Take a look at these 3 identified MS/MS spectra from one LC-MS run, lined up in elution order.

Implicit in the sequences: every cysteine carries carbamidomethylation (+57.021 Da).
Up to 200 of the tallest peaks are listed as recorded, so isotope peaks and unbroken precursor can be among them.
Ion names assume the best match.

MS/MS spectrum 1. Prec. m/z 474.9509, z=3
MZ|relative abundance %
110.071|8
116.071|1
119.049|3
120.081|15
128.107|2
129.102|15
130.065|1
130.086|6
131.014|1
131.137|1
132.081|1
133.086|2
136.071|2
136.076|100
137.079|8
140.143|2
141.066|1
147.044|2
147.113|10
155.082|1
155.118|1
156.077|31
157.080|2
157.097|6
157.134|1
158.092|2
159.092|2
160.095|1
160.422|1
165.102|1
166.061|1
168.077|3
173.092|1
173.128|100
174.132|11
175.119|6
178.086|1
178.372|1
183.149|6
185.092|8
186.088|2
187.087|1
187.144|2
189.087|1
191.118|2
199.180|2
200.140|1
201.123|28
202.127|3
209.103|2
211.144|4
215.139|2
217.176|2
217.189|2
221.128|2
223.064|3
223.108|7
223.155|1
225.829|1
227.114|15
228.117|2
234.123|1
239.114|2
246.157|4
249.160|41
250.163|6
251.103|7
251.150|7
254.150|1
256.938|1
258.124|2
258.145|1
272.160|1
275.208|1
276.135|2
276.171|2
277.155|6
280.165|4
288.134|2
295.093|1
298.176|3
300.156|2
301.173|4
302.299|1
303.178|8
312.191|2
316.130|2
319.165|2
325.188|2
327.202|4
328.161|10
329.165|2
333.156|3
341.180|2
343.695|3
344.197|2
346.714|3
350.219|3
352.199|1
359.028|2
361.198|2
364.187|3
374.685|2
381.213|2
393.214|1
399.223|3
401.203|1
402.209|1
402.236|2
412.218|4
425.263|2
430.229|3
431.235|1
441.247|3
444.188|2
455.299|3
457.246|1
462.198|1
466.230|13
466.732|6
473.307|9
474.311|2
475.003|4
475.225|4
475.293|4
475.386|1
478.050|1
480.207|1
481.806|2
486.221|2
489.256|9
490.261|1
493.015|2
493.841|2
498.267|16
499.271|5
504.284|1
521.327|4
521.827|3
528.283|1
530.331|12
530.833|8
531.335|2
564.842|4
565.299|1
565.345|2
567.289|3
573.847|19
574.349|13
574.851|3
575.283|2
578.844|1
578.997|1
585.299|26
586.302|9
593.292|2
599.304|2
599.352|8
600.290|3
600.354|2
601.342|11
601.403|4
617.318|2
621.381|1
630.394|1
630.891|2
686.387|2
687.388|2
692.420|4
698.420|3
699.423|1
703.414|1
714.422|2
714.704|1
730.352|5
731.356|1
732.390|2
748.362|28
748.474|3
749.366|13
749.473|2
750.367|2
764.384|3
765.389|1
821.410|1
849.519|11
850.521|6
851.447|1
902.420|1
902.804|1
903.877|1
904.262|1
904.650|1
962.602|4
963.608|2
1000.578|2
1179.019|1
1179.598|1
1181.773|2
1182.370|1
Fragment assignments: 136.076 is imm Y, 249.160 is a2, 573.847 is y10^2, 129.102 is y1-H2O, 120.081 is imm F, 574.349 is y10^2 isotope, 530.331 is y9^2, 849.519 is y7, 147.113 is y1, 473.307 is y4, 530.833 is y9^2 isotope, 137.079 is imm Y isotope, 850.521 is y7 isotope, 277.155 is b2, 130.086 is y1-NH3, 250.163 is a2 isotope, 564.842 is y10-H2O^2, 280.165 is ISP-H2O internal, 521.327 is y9-H2O^2, 327.202 is KPT internal, 601.403 is y5, 962.602 is y8, 298.176 is ISP internal, 521.827 is y9-H2O^2 isotope, 574.851 is y10^2 2nd isotope, 748.474 is y6, 364.187 is b3, 399.223 is SPLT internal, 455.299 is y4-H2O, 425.263 is y7^2, 565.345 is y10-H2O^2 isotope, 481.806 is y8^2, 474.311 is y4 isotope, 531.335 is y9^2 2nd isotope, 963.608 is y8 isotope, 312.191 is PLT internal, 630.891 is y11^2 isotope, 749.473 is y6 isotope, 621.381 is y11-H2O^2, 630.394 is y11^2, 275.208 is y2
Possible sequences:
1. YISPLTFKPTKK, 0.99
Modified residues: none | Calculated mass: 1421.8282 Da | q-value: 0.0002 | Organism: Phaffia rhodozyma

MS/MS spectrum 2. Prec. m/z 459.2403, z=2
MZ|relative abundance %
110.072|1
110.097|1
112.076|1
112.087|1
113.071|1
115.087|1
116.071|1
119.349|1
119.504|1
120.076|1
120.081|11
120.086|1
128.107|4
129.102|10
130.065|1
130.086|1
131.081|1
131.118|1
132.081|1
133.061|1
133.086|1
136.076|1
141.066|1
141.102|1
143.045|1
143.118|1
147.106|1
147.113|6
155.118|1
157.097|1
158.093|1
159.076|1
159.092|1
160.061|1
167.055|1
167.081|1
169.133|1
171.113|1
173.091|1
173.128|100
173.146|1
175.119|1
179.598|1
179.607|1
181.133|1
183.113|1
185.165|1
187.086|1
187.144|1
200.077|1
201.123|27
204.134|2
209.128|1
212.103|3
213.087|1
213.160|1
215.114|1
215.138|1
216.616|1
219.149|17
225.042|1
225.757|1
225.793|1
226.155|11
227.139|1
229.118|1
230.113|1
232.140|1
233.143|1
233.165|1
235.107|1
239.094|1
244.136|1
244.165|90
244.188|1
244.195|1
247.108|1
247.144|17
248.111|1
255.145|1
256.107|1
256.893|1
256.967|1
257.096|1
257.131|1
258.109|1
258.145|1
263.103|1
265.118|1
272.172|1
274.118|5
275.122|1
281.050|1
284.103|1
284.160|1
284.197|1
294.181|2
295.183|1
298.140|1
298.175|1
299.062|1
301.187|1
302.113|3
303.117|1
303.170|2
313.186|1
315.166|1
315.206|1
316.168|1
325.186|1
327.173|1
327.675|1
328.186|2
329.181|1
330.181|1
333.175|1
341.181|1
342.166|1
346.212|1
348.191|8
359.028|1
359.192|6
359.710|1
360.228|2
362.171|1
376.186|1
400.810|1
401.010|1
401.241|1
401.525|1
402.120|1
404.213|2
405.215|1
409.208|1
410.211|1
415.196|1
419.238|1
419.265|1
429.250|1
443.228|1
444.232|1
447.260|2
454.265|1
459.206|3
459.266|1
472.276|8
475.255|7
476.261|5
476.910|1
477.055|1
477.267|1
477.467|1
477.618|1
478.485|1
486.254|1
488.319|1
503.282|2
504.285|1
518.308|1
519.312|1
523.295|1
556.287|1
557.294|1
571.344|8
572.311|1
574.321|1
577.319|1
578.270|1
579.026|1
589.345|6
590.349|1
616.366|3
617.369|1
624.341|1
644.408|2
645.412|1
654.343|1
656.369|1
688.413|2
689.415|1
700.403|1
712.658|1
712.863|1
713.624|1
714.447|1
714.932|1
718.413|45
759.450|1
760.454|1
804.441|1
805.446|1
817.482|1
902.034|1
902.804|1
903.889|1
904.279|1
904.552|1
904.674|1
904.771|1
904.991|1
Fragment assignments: 129.102 is y1-H2O, 147.113 is y1, 274.118 is a2, 616.366 is y6, 302.113 is b2, 204.134 is y2, 503.282 is y5, 404.213 is y4, 130.086 is y1-NH3, 284.103 is b2-H2O, 315.166 is y3-H2O, 333.175 is y3, 617.369 is y6 isotope, 504.285 is y5 isotope, 159.092 is imm W, 303.117 is b2 isotope, 415.196 is b3, 275.122 is a2 isotope, 486.254 is y5-NH3, 405.215 is y4 isotope, 316.168 is y3-H2O isotope
Possible sequences:
1. DWLVAEGK, 0.90
Modified residues: none | Calculated mass: 916.4654 Da | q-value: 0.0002 | Organism: Phaffia rhodozyma
Likely also present: TVFVIDPK (2+, m/z 459.77): 201.123 is b2, 244.165 is y2, 348.191 is b3, 359.192 is y3, 447.260 is b4, 472.276 is y4, 571.344 is y5, 718.413 is y6, 817.482 is y7

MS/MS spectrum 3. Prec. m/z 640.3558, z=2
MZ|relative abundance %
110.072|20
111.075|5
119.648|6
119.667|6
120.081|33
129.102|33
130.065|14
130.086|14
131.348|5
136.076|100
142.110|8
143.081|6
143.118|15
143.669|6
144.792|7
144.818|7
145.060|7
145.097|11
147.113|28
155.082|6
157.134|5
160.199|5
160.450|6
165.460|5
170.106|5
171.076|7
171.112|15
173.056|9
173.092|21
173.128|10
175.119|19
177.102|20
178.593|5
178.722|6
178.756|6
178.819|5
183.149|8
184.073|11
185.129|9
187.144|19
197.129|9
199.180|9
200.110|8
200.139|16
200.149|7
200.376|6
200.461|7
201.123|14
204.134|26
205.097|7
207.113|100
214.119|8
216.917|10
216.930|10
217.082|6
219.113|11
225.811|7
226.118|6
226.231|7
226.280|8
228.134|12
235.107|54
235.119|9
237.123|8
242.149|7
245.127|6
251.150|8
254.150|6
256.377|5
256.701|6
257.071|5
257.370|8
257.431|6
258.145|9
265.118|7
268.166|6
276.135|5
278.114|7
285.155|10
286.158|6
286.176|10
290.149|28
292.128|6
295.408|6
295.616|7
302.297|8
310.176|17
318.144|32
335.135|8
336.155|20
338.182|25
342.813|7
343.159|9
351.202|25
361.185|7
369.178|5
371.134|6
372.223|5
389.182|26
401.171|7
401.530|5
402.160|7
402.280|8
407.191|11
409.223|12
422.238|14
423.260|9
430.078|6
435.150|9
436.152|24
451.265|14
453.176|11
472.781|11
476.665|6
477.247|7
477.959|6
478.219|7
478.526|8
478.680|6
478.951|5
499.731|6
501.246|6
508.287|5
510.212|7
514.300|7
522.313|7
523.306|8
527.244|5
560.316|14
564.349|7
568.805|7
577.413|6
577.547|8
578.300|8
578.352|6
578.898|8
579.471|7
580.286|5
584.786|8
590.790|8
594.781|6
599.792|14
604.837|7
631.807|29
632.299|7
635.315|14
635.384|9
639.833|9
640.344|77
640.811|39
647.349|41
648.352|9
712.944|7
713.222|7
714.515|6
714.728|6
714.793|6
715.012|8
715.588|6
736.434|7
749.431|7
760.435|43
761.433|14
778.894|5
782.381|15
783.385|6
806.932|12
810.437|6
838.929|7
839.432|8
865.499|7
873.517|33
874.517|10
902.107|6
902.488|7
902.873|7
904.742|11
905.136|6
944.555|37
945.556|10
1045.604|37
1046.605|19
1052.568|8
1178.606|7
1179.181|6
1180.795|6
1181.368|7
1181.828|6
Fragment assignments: 136.076 is imm Y, 207.113 is a2, 235.107 is b2, 760.435 is y6, 647.349 is y5, 944.555 is y8, 1045.604 is y9, 129.102 is y1-H2O, 873.517 is y7, 318.144 is b3-H2O, 147.113 is y1, 389.182 is b4-H2O, 338.182 is ISH internal, 173.092 is TA internal, 336.155 is b3, 110.072 is imm H, 1046.605 is y9 isotope, 310.176 is y2, 201.123 is IS internal, 560.316 is y4, 130.086 is y1-NH3, 451.265 is LISH internal, 761.433 is y6 isotope, 472.781 is y8^2, 145.097 is TA-CO internal, 407.191 is b4, 286.176 is TAL internal, 874.517 is y7 isotope, 945.556 is y8 isotope, 173.128 is IS-CO internal, 423.260 is y3, 185.129 is AL internal, 648.352 is y5 isotope, 523.306 is y9^2, 237.123 is YT-CO internal, 251.150 is HL internal, 839.432 is b8-H2O, 514.300 is y9-H2O^2, 265.118 is YT internal, 604.837 is y10^2, 155.082 is TA-H2O internal, 501.246 is SHLY internal, 268.166 is TAL-H2O internal, 157.134 is AL-CO internal, 111.075 is imm H isotope
Possible sequences:
1. AYTALISHLYK, 0.99
Modified residues: none | Calculated mass: 1278.6972 Da | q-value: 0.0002 | Organism: Phaffia rhodozyma

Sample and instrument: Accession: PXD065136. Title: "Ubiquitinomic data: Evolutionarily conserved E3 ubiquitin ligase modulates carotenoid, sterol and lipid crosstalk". The biological source of the sample is Phaffia rhodozyma. The sample: strain: CBS 6938; genotype: wild type; material: cells; time: 12 h culture; extract: K-ε-GG ubiquitin remnant peptide enrichment. Digestion enzyme: trypsin. Setup: Q Exactive HF-X, HCD.